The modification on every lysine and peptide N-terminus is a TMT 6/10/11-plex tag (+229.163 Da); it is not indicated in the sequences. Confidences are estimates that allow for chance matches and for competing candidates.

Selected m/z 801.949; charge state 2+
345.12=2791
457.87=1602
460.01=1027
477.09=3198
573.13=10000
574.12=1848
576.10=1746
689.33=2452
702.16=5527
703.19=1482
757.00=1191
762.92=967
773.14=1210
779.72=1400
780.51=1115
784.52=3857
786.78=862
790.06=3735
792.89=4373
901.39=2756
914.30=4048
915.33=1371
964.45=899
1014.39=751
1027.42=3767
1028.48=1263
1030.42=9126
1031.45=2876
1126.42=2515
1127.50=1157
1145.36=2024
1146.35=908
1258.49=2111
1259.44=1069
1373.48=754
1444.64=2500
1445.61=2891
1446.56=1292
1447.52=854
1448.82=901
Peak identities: 477.09: y(5) | 576.10: y(6) +V | 689.33: y(7) +L | 901.39: y(9) +IV | 1030.42: y(10) +E | 1145.36: y(11) +D | 1258.49: y(12) +I | 573.13: b(3) +DID | 702.16: b(4) +E | 914.30: b(6) +IV | 1027.42: b(7) +L | 1126.42: b(8) +V | 460.01: y(5)-NH3 | 345.12: b(1) or y(7)²⁺ | 792.89: parent-H2O²⁺ | 574.12: b(3) isotope | 703.19: b(4) isotope | 915.33: b(6) isotope | 1028.48: b(7) isotope | 1031.45: y(10) isotope | 1127.50: b(8) isotope | 1146.35: y(11) isotope | 1259.44: y(12) isotope
Match: DIDEIVLVGGSTR, 99%
Elemental formula: C66[13C]4H120N17[15N]O24 | Intensity explained: 72% | Cleavages seen: 7 of 12 | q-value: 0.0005 | Protein's organism: Homo sapiens | Peptide ends: one end was not made by the enzyme | Residues the ladder does not order: I5-V6, G9-R13

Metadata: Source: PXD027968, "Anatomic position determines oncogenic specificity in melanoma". The sample analysed here came from Homo sapiens. Recorded for this sample: strain: WM3918; material: melanoma cells; genotype: CRKL overexpression; extract: anti-V5 immunoprecipitation; multiplexed groups: V5-tagged CRKL bait (6 replicates) and untagged CRKL control (5 replicates). Protein digestion was performed with trypsin. Instrument: Orbitrap Fusion Lumos (fragmentation by CID). The fragment scans are low resolution (about ±0.5 m/z).